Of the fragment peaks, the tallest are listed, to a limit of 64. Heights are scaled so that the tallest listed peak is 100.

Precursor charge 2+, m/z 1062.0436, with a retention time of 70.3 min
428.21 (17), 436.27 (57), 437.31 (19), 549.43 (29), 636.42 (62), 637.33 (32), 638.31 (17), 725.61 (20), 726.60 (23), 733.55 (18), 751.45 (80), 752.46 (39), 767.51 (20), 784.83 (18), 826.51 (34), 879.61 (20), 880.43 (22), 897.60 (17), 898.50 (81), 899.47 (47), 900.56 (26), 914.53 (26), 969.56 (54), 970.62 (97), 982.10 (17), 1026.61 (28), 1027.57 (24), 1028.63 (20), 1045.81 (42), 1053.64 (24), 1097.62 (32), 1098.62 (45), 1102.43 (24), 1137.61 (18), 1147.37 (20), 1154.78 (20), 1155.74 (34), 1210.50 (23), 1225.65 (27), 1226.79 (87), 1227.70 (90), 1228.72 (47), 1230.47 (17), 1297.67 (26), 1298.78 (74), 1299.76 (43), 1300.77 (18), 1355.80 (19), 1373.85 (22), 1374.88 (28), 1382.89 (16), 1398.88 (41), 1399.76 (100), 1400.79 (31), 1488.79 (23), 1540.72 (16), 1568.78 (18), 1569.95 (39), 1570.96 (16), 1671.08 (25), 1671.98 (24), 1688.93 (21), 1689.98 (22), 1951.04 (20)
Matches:
  ALIEQGLTAEQAFDSINFR (very high)
Formula: C94H147N25O31 | Theoretical neutral mass: 2122.0695 Da | Matched intensity: 43% | Residues whose order the peaks leave open: A1-Q5, G6-L7, N17-R19
Labelled peaks:
y3	436.27
y3 13C	437.31
y4	549.43
y5	636.42
y5 13C	637.33
b7	725.61
y6	751.45
y6 13C	752.46
b8	826.51
b9-H2O	879.61
y7-H2O or b9-NH3	880.43
b9	897.60
y7	898.50
y7 13C	899.47
y8	969.56
b10	1026.61
y9	1097.62
b11-NH3	1137.61
b11	1154.78
b12	1225.65
y10	1226.79
y11	1297.67
b13-NH3	1355.80
y12	1398.88
y14	1568.78

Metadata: Source organism: Cutibacterium granulosum DSM 20700. The protease used was trypsin. Acquisition details: instrument Orbitrap Fusion Lumos, fragmentation CID. The fragment scans are low resolution (about ±0.5 m/z).